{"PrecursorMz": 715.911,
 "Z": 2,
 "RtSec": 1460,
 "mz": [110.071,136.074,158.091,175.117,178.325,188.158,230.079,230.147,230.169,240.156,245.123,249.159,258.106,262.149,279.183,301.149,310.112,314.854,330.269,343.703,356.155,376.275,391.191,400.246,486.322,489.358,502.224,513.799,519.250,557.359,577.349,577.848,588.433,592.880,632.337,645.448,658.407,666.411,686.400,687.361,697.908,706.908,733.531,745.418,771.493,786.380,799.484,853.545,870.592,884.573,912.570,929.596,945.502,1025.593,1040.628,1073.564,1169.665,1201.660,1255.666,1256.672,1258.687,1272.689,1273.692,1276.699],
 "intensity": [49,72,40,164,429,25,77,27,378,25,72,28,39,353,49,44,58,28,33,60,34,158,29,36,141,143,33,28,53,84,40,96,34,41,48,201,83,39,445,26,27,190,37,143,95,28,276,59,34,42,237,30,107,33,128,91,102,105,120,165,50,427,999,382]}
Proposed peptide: K(+229.16)QAEILQESR (60%); alternatively (+229.16)-KQAEILQESR (40%)
Positional isomers that this scan does not fully resolve.
Measured neutral mass: 1429.807 Da
Fragment ions, taking the likeliest candidate: {"158.091": "y1-NH3", "175.117": "y1", "230.169": "intact tag", "245.123": "y2-NH3", "262.149": "y2", "330.269": "a1", "391.191": "y3", "400.246": "b5^2", "486.322": "b2", "502.224": "y4-NH3", "519.250": "y4", "557.359": "b3", "632.337": "y5", "658.407": "a4", "686.400": "b4", "706.908": "prec-H2O^2", "745.418": "y6", "771.493": "a5", "799.484": "b5", "884.573": "a6", "912.570": "b6", "945.502": "y8", "1040.628": "b7", "1073.564": "y9", "1169.665": "b8"}

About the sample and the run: The sample originates from Homo sapiens. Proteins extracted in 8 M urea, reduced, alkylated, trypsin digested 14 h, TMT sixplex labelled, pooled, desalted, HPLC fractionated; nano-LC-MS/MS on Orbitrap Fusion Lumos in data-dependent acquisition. Sample details: material: cultured cells. Proteins were proteolysed with trypsin. How were the spectra acquired? On Orbitrap Fusion Lumos, using HCD.